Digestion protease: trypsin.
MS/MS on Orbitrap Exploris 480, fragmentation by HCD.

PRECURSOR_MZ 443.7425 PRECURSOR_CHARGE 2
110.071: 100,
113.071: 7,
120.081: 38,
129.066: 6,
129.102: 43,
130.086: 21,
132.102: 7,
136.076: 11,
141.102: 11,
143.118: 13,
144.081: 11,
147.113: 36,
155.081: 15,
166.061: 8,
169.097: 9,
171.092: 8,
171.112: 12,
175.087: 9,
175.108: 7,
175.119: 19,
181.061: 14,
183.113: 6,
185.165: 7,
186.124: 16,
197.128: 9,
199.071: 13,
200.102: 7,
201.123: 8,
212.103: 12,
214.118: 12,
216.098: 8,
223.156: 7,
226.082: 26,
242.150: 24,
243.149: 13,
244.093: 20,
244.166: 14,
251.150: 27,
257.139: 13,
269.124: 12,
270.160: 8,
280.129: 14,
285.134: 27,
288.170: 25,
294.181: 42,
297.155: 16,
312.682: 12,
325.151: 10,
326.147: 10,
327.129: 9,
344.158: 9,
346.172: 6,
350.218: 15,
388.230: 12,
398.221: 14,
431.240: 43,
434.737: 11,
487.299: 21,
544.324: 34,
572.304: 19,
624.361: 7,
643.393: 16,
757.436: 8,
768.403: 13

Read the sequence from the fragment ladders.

Precursor at m/z 443.7425 and 2+, hence neutral mass 885.470 Da.

The y ladder begins at 19.018 (water plus a proton) and is read from the C-terminus:
y1 147.113: +128.095 = K
y2 294.181: +147.068 = F
y3 431.240: +137.059 = H
y4 544.324: +113.084 = L/I
y5 643.393: +99.069 = V
y6 757.436: +114.043 = N
Delta (MH+ - last y): 129.04 = E

The match is the peptide ENVLHFK. Its calculated mass is 885.471 Da. The masses do not tell L from I, so that choice is not read from the ladders.

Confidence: 0.99
Interpreted peaks: 147.113 y_1; 294.181 y_2; 431.240 y_3; 544.324 y_4; 643.393 y_5; 757.436 y_6; 244.093 b_2; 297.155 b_5(2+); 129.102 y_1-H2O; 130.086 y_1-NH3; 226.082 b_2-H2O; 325.151 b_3-H2O; 216.098 a_2; 434.737 precursor-H2O(2+); 186.124 int(NV-CO); 214.118 int(NV); 223.156 int(LH-CO); 251.150 int(LH); 257.139 int(HF-CO); 285.134 int(HF); 350.218 int(VLH); 398.221 int(LHF); 110.071 imm. H; 120.081 imm. F